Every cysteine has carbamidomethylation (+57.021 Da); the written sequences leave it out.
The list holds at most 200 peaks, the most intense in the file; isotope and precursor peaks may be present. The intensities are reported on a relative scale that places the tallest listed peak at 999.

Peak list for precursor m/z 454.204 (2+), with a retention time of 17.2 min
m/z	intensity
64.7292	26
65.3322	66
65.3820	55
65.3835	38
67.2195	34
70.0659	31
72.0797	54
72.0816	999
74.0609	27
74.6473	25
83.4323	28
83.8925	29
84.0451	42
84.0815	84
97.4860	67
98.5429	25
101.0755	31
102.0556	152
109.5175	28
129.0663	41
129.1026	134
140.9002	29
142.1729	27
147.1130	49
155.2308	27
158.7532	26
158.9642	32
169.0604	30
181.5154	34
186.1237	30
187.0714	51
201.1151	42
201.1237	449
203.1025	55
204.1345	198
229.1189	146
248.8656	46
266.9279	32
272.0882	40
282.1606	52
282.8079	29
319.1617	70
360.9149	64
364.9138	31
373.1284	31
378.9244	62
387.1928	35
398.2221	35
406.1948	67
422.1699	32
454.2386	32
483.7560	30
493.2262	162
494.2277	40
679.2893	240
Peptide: VEGESSDGK
Estimated probability: 99%
Competing matches: none
Monoisotopic mass: 906.3931 Da
Matched intensity: 67%
Bond coverage: 6 of 8
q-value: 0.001
Observed mass: 906.393 Da
Cleavage: one end was not made by the enzyme
Order not shown by the fragments: V1-E2, G3-E4
Explained peaks: 72.0816 = imm(V) | 201.1237 = a2 | 679.2893 = y7 | 204.1345 = y2 | 493.2262 = y5 | 102.0556 = imm(E) | 229.1189 = b2 | 129.1026 = y1-H2O | 84.0815 = imm(K-NH3) | 319.1617 = y3 | 406.1948 = y4 | 187.0714 = int(EG) | 147.1130 = y1 | 84.0451 = imm(E-H2O) | 494.2277 = y5 iso1 | 169.0604 = int(EG-H2O) | 186.1237 = y2-H2O

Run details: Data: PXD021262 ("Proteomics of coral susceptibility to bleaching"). Experimental condition: organism: Montipora capitata; material: coral tissue and skeletal matrix. The enzyme used for digestion was trypsin. Precursors were fragmented using HCD; instrument: Q Exactive.